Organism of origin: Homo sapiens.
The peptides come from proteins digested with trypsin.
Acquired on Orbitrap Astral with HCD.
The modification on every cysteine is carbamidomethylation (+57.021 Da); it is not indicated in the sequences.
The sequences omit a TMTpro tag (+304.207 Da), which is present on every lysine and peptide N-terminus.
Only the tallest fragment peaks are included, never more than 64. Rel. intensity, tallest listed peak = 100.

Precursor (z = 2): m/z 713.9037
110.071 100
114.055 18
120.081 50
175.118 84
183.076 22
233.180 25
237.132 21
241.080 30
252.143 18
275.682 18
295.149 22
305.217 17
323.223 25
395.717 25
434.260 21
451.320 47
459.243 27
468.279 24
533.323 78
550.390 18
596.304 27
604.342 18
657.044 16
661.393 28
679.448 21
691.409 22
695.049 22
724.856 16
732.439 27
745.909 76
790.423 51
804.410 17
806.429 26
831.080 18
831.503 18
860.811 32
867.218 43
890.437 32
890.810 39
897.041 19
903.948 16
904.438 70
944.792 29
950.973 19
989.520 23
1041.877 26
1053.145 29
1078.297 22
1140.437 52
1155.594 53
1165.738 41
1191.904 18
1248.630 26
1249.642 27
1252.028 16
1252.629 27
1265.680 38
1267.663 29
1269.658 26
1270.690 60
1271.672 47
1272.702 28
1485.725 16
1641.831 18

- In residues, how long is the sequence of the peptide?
  8 amino acid residues.

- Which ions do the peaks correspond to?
  110.07 (immonium H), 120.08 (immonium F), 175.12 (y1), 295.15 (y2-NH3), 459.24 (y3), 596.30 (y4), 732.44 (b3), 831.50 (b4)

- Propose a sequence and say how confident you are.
  WQIVHFHR
Match confidence: fairly confident, 95%

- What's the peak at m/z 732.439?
  Peak at m/z 732.439, assigned b3: the first 3 residues (WQI), charge 1+.

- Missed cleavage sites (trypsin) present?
  No.

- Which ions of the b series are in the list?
  b3 and b4.

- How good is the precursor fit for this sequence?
  The m/z calculates to 713.9050, so the error is -1.8 ppm.